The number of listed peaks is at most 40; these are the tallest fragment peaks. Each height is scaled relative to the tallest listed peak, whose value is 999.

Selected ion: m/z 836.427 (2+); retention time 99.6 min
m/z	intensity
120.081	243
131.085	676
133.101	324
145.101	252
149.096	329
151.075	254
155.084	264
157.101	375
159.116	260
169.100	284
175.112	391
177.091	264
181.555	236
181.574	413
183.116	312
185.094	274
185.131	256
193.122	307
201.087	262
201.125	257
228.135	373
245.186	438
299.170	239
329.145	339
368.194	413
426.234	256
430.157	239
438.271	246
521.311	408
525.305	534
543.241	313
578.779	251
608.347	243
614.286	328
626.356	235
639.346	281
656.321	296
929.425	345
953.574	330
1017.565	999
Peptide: INADELASDVAGAEALL, 90%
Modifications: none | Chemical formula: C71H118N18O28 | Calculated monoisotopic mass: 1670.8363 Da | Share of listed intensity explained: 17% | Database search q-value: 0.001 | Protein's organism: Homo sapiens | Measured neutral mass: 1670.839 Da
Annotation:
- 228.135: b2
- 245.186: y2
- 299.170: b3
- 543.241: b5
- 626.356: y7-H2O
- 656.321: b6
- 929.425: b9

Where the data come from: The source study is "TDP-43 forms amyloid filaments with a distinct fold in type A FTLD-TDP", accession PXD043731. The biological material was derived from Homo sapiens. Protease used: chymotrypsin. Acquisition: HCD on Orbitrap Eclipse.